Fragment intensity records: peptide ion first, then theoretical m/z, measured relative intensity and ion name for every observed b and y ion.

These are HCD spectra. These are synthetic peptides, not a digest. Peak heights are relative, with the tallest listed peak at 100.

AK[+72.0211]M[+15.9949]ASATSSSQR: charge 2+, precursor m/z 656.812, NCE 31
175.119 16 y1
272.160 100 b2
303.178 3 y2
390.210 7 y3
419.196 29 b3
477.242 11 y4
490.233 11 b4
521.235 6 y10 2+
564.274 30 y5
577.265 7 b5
621.293 14 y11 2+
648.302 4 b6
665.321 38 y6
736.358 42 y7
749.350 1 b7
823.390 73 y8
836.382 1 b8
894.428 80 y9
923.414 1 b9
1041.463 67 y10

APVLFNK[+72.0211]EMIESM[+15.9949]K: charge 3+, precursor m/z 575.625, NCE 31
147.113 100 y1
169.097 64 b2
268.166 24 b3
294.148 10 y2
312.157 46 y5 2+
381.180 62 y3
381.250 38 b4
421.742 11 b7 2+
486.263 12 b8 2+
510.223 64 y4
528.318 24 b5
623.307 100 y5
716.363 3 b12 2+
754.347 78 y6
827.415 1 y13 2+
842.477 22 b7
883.390 14 y7
971.520 37 b8
1083.506 2 y8
1102.560 19 b9

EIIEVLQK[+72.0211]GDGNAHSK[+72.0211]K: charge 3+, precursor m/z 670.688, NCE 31
147.113 50 y1
243.134 100 b2
347.229 7 y2
407.214 21 y7 2+
434.261 25 y3
485.261 7 b4
493.239 18 y9 2+
571.320 9 y4
584.329 5 b5
593.297 21 y10 2+
599.322 12 b10 2+
627.832 10 b11 2+
642.357 8 y5
657.326 41 y11 2+
713.868 34 y12 2+
756.400 1 y6
763.402 33 y13 2+
813.421 21 y7
827.923 20 y14 2+
884.465 27 y15 2+
928.448 3 y8
985.470 38 y9
1185.586 34 y10
1313.644 5 y11

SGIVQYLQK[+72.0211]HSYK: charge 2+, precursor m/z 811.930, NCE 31
145.061 3 b2
147.113 57 y1
258.145 100 b3
310.176 16 y2
357.213 33 b4
397.208 21 y3
485.272 8 b5
488.267 1 y7 2+
534.267 29 y4
633.828 6 y9 2+
648.335 7 b6
657.346 3 b11 2+
683.362 15 y10 2+
734.383 25 y5
739.904 2 y11 2+
761.419 6 b7
862.442 25 y6
889.478 1 b8
975.526 35 y7
1138.589 49 y8
1226.653 1 b10
1266.648 24 y9
1313.685 2 b11
1365.716 10 y10
1478.800 1 y11

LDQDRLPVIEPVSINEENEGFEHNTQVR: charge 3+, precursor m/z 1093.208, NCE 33
175.119 31 y1
229.118 7 b2
274.187 8 y2
357.177 3 b3
371.198 3 b6 2+
377.701 12 y6 2+
402.246 9 y3
419.725 8 b7 2+
442.223 4 y7 2+
469.259 7 b8 2+
503.294 13 y4
515.757 3 y8 2+
525.801 6 b9 2+
544.268 23 y9 2+
590.322 14 b10 2+
617.337 34 y5
628.305 15 b5
665.810 4 y11 2+
730.332 5 y12 2+
741.389 20 b6
754.395 44 y6
794.853 4 y13 2+
851.874 9 y14 2+
883.438 29 y7
908.416 5 y15 2+
937.510 53 b8
951.932 8 y16 2+
1030.506 15 y8
1031.526 8 b18 2+
1049.993 11 y18 2+
1050.594 47 b9
1087.528 60 y9
1179.637 100 b10
1216.571 21 y10
1330.613 26 y11
1375.758 19 b12
1459.656 19 y12
1462.790 12 b13
1502.718 5 b26 2+
1575.874 7 b14
1588.699 6 y13
1702.742 21 y14
1902.858 5 y16

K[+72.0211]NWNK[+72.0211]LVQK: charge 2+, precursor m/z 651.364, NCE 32
147.113 82 y1
244.166 6 y4 2+
275.171 54 y2
315.166 100 b2
344.224 3 y5 2+
374.240 54 y3
401.245 6 y6 2+
408.206 21 b5 2+
487.324 32 y4
494.285 5 y7 2+
501.246 39 b3
514.282 7 b7 2+
551.306 2 y8 2+
615.289 36 b4
687.440 30 y5
801.483 45 y6
815.405 20 b5
928.489 12 b6
987.562 59 y7
1027.557 5 b7
1101.605 34 y8
1155.616 2 b8

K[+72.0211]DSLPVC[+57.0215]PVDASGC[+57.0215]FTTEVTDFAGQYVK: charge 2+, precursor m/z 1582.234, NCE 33
147.113 15 y1
246.181 15 y2
316.150 55 b2
403.182 100 b3
409.245 30 y3
516.266 27 b4
594.325 29 y5
665.362 16 y6
812.430 40 y7
927.457 26 y8
1028.505 39 y9
1127.573 26 y10
1256.616 16 y11
1357.663 24 y12

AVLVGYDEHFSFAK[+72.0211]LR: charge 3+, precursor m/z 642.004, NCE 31
171.113 100 b2
175.119 64 y1
284.197 56 b3
288.203 24 y2
383.265 1 b4
440.287 1 b5
488.319 13 y3
539.296 26 y8 2+
559.356 10 y4
603.817 3 y9 2+
661.330 21 y10 2+
683.327 1 b12 2+
706.425 15 y5
742.862 10 y11 2+
771.373 88 y12 2+
793.457 59 y6
820.907 77 y13 2+
877.449 35 y14 2+
926.983 3 y15 2+
940.525 62 y7
984.479 1 b9
1077.584 14 y8
1206.627 3 y9